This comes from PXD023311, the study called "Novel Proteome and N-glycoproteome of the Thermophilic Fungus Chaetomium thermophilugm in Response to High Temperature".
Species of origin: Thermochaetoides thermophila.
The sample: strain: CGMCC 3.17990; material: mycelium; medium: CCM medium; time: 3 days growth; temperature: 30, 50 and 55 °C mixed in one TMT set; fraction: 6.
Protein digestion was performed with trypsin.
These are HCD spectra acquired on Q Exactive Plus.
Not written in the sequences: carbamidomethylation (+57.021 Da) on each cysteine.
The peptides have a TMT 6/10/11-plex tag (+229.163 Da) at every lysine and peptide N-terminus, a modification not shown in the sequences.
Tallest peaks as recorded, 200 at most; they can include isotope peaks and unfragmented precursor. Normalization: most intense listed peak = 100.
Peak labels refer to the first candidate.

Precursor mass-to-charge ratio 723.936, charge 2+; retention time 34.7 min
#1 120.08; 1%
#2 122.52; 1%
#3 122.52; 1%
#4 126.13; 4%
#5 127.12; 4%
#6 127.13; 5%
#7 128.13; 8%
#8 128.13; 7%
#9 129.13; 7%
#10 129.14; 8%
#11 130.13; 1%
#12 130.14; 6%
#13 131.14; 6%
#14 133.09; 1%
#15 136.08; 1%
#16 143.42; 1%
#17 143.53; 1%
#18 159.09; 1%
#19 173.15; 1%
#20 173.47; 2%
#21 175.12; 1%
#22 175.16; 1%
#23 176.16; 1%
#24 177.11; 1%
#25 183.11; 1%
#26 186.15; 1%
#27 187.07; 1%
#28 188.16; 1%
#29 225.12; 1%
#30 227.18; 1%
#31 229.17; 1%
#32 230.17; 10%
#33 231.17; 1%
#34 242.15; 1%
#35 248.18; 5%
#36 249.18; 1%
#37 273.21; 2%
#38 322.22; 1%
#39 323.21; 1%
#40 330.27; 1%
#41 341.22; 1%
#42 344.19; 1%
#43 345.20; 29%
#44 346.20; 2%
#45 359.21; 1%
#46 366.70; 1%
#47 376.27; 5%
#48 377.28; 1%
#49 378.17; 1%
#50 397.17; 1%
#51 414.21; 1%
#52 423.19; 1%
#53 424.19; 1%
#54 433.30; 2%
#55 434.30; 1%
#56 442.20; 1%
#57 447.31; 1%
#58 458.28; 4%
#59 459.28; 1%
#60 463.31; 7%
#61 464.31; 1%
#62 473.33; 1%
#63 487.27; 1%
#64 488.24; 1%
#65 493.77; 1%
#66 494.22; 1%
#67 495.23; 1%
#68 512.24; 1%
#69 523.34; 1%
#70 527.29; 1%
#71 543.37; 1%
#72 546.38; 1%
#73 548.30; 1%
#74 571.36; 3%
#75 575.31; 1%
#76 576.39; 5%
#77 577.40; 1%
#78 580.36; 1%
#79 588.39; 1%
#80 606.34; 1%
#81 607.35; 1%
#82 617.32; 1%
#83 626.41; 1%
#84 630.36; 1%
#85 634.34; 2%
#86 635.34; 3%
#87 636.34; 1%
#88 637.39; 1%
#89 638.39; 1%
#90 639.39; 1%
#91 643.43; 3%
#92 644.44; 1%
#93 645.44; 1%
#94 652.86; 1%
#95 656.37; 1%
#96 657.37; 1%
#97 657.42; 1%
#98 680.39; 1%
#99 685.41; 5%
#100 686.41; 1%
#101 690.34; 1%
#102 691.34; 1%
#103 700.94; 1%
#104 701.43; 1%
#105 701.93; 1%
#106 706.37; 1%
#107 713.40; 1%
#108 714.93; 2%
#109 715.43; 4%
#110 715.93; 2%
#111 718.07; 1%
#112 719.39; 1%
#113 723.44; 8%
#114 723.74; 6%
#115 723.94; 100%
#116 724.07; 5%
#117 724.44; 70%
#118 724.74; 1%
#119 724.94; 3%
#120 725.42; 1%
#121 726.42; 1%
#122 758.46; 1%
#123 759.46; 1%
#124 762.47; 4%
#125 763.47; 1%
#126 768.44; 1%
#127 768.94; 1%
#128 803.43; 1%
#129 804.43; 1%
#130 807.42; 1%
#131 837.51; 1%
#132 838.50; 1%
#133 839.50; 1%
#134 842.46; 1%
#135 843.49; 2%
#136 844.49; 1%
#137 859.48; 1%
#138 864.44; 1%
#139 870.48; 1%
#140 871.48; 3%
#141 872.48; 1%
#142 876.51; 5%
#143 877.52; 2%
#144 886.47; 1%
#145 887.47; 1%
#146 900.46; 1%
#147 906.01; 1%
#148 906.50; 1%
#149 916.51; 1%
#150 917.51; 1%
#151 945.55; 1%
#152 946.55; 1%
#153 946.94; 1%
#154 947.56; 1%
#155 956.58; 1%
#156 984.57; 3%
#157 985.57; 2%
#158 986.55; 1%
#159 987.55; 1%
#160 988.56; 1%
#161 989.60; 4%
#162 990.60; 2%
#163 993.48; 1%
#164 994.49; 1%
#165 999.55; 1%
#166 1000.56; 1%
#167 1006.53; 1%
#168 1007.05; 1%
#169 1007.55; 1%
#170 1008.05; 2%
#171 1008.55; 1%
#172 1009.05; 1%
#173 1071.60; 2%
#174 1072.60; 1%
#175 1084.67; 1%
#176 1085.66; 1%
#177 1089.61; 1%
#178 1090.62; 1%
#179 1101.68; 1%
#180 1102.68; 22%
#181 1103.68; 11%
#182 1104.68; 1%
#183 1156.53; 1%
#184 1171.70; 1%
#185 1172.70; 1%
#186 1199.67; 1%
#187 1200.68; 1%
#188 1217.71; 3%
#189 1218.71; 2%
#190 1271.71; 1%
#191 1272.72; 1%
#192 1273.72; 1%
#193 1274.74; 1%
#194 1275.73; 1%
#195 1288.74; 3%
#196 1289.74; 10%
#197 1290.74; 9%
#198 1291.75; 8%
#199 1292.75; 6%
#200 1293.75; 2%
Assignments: 126.13 tag reporter, 127.12 tag reporter, 127.13 tag reporter, 128.13 tag reporter, 128.13 tag reporter, 129.13 tag reporter, 129.14 tag reporter, 130.13 tag reporter, 130.14 tag reporter, 131.14 tag reporter, 159.09 immonium W, 227.18 internal-LL, 230.17 cleaved tag, 231.17 cleaved tag+i, 341.22 internal-LLN, 345.20 b1, 346.20 b1+i, 376.27 y1, 377.28 y1+i, 414.21 internal-LNW, 458.28 b2, 459.28 b2+i, 463.31 y2, 464.31 y2+i, 527.29 internal-LLNW, 543.37 a3, 571.36 b3, 576.39 y3, 577.40 y3+i, 657.42 a4, 685.41 b4, 686.41 b4+i, 714.93 parent-H2O²⁺, 715.43 parent-NH3²⁺, 715.93 parent-NH3²⁺+i, 723.94 parent²⁺, 724.44 parent²⁺+i, 724.94 parent²⁺+2i, 762.47 y4, 763.47 y4+i, 843.49 a5, 844.49 a5+i, 859.48 y5-NH3, 871.48 b5, 872.48 b5+i, 876.51 y5, 877.52 y5+i, 956.58 a6, 984.57 b6, 985.57 b6+i, 989.60 y6, 990.60 y6+i, 1071.60 b7, 1084.67 y7-H2O, 1085.66 y7-NH3, 1102.68 y7, 1103.68 y7+i, 1104.68 y7+2i
Sequences that fit:
#1 N[Deamidated]LLNWLSK	firm, 99%
Modifications: deamidation on N1; Molecular formula: C62[13C]8H113N13[15N]2O17; Calculated monoisotopic mass: 1445.8648 Da; Cleavages seen: 7 of 7; Source protein: beta-glucosidase (CTHT_0070390, G0SHK8); Precursor neutral mass: 1445.857 Da; Order not fixed by the main ion series: none